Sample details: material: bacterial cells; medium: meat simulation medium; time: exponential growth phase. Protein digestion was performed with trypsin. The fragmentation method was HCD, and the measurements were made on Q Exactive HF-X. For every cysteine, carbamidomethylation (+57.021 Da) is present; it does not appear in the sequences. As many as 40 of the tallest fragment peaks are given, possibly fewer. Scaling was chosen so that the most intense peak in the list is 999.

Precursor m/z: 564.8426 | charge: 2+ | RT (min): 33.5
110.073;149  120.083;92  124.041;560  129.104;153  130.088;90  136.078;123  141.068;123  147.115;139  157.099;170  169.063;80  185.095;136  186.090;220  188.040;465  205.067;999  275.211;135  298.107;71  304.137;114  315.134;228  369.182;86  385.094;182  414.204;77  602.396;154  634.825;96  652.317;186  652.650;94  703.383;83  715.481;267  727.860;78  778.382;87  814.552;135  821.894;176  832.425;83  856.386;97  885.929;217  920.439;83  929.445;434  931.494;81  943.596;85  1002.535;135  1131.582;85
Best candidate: ANEVILVDKK
Confidence: firm, 99%
Next best: none found
Formula: C50H89N13O16
Theoretical neutral mass: 1127.6550 Da
Mass error: +13.8 ppm
Explained intensity: 26%
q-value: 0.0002
Taxon: Carnobacterium maltaromaticum
Residues the ladder does not order: A1-N2, L6-D8
Annotated peaks: 715.48 = y6; 315.13 = b3; 186.09 = b2; 602.40 = y5; 129.10 = y1-H2O; 147.12 = y1; 275.21 = y2; 814.55 = y7; 130.09 = y1-NH3; 943.60 = y8; 169.06 = b2-NH3; 414.20 = b4; 298.11 = b3-NH3
Likely interfering peptide: GM(+15.99)VPSGASTGEHEAVELRDGDK, charge 4, m/z 565.27; its peaks: 205.07 = b2; 304.14 = b3; 703.38 = y6; 832.43 = y7; 931.49 = y8; 1002.54 = y9; 1131.58 = y10